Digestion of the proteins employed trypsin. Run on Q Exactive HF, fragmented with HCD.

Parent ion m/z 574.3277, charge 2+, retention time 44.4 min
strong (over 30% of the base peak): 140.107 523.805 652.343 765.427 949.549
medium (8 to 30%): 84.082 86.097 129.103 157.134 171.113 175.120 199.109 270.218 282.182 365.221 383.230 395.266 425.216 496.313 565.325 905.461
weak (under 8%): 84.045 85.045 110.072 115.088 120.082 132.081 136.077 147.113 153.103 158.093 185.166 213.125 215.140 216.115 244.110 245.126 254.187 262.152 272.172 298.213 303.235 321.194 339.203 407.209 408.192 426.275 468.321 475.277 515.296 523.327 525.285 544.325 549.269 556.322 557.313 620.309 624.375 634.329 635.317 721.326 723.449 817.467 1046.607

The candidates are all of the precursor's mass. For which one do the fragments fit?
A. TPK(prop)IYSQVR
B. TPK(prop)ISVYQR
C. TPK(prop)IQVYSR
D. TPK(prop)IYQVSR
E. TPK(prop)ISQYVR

C, that is, TPK(prop)IQVYSR. Series b and y, matched ions: 10 for A, 10 for B, 14 for C, 11 for D and 10 for E.

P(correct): 90%
Annotated peaks:
- 84.045: Q-NH3 immonium
- 86.097: L/I immonium
- 136.077: Y immonium
- 158.093: y1-NH3
- 171.113: a2
- 175.120: y1
- 199.109: b2
- 245.126: y2-NH3
- 254.187: int PK(prop)-CO
- 262.152: y2
- 270.218: int K(prop)I-CO
- 282.182: int PK(prop)
- 298.213: int K(prop)I
- 365.221: b3-H2O
- 383.230: b3
- 395.266: int PK(prop)I
- 407.209: y3-H2O
- 408.192: y3-NH3
- 425.216: y3
- 426.275: int K(prop)IQ
- 468.321: a4
- 475.277: y7²⁺
- 496.313: b4
- 515.296: y8-NH3²⁺
- 523.327: int PK(prop)IQ
- 523.805: y8²⁺
- 565.325: parent-H2O²⁺
- 624.375: b5
- 634.329: y5-H2O
- 635.317: y5-NH3
- 652.343: y5
- 723.449: b6
- 765.427: y6
- 949.549: y7
- 1046.607: y8